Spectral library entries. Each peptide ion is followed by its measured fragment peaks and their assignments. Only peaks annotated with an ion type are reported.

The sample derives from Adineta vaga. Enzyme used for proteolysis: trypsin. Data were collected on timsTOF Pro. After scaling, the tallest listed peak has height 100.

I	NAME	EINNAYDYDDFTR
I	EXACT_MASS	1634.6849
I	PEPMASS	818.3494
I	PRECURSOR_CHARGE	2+
   ProductMz        Abund        label
    215.1423            9           a2
    229.0946           11  internal-NN
    339.1664            8       b3-H2O
    357.1803            7           b3
    423.2357            7           y3
    453.2116           16       b4-H2O
    454.1943           23       b4-NH3
    471.2213           17           b4
    524.2458           29       b5-H2O
    525.2363           35       b5-NH3
    538.2631           27           y4
    542.2592           47           b5
    653.2896           37           y5
    688.2906           11       b6-NH3
    688.7734           11    y11-NH3++
    697.2881            7        y11++
    705.3206            6           b6
    809.8382           18   prec-NH3++
    816.3532           55           y6
    913.3710            7       y7-H2O
    931.3768           81           y7
   1094.4395          100           y8
   1165.4767           31           y9
   1279.5249           19          y10
   1393.5554            9          y11
   1394.5671           11  y11 isotope
$$$$
Reliability: confident

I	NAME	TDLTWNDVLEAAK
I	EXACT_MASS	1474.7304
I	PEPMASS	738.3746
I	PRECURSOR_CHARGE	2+
   ProductMz        Abund        label
    217.0851            7           b2
    288.1327            6  internal-TW
    289.1876           13           y3
    329.1459            6 internal-NDV
    330.1681           30           b3
    385.2089            5 internal-LEAA
    413.2032           31       b4-H2O
    418.2310           16           y4
    431.2133           44           b4
    442.2320            7 internal-NDVL
    514.7566            6     y9-NH3++
    531.3128           22           y5
    573.7930            7        y10++
    599.2853           18       b5-H2O
    630.3370           13        y11++
    630.3831           22           y6
    678.8492            6    y12-H2O++
    729.3663           25   prec-H2O++
    745.4094           46           y7
    846.3638            7           b7
    859.4525          100           y8
   1028.5048            6       y9-NH3
   1045.5305           86           y9
   1129.5518            6      y10-NH3
   1146.5778           58          y10
   1259.6589            9          y11
$$$$
Reliability: confident

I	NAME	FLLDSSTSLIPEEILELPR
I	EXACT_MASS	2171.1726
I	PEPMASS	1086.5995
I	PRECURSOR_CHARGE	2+
   ProductMz        Abund        label
    261.1582            5           b2
    272.1722            9           y2
    374.2455            5           b3
    385.2584           10           y3
    489.2726            7           b4
    514.3008           11           y4
    576.3032           10           b5
    627.3812           14           y5
    663.3344            7           b6
    740.4646            9           y6
    746.3724           12       b7-H2O
    764.3817           12           b7
    833.4056           12       b8-H2O
    851.4159           17           b8
    946.4876           23       b9-H2O
    956.5158           11        y17++
    964.4948           27           b9
   1059.5747           13      b10-H2O
   1077.5812           46          b10
   1095.6047          100           y9
   1208.6912           23          y10
   1321.7734            5          y11
   1408.8069            6          y12
$$$$
Reliability: confident

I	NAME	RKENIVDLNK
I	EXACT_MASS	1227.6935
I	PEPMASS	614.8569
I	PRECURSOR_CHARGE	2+
   ProductMz        Abund        label
    261.1535           15           y2
    374.2436           20           y3
    414.2429           12           b3
    428.2410           25         b7++
    472.2391            8       y4-NH3
    489.2632           15           y4
    533.2886            6     b9-NH3++
    605.8502            7   prec-H2O++
    606.3442           39   prec-NH3++
    641.3737           20           b5
    712.4503           11           a6
    740.4429           36           b6
    838.4438            7       b7-NH3
    855.4676          100           b7
    968.5483           38           b8
   1082.5969           21           b9
$$$$
Reliability: confident